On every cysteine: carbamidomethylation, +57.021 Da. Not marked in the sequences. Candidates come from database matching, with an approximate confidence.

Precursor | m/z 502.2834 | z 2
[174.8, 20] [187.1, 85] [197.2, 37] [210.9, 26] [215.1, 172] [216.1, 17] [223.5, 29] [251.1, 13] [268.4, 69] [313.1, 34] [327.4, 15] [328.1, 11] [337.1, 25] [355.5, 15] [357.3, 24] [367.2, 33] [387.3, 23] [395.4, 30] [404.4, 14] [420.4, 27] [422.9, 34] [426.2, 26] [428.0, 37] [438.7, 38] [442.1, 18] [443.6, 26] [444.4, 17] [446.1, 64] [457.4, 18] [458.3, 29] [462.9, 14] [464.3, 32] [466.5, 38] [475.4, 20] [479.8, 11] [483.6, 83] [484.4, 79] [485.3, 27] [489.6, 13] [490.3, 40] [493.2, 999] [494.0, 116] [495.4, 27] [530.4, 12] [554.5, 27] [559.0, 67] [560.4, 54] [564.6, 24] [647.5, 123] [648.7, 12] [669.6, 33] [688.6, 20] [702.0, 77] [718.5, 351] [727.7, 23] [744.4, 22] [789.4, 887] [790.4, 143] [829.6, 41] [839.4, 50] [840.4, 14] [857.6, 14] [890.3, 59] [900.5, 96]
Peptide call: LTAASNWLK
Estimated confidence: 99%
Modifications: none | Elemental formula: C46H74N12O13 | Calculated monoisotopic mass: 1002.5498 Da | Precursor error: +2.4 ppm | Bond coverage: 5 of 8 | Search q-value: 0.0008 | Protein: cellulase (M408DRAFT_75261, A0A0C2WEJ4) | Precursor neutral mass: 1002.552 Da | Order not fixed by the main ion series: L1-T2, N6-W7, L8-K9
Annotation:
* 187.1 = a2
* 197.2 = b2-18
* 215.1 = b2
* 357.3 = b4
* 426.2 = b5-18
* 493.2 = parent-18^2+
* 560.4 = y4
* 647.5 = y5
* 648.7 = y5 iso1
* 718.5 = y6
* 744.4 = b7
* 789.4 = y7
* 790.4 = y7 iso1
* 839.4 = b8-18

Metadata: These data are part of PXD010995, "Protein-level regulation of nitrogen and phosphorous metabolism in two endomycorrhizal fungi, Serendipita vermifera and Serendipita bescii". This sample is of Serendipita vermifera MAFF 305830 origin. The sample: method: 2D LC-MS/MS, LTQ Orbitrap. Peptides were generated by digestion with trypsin. Fragment tolerance: 0.5 m/z.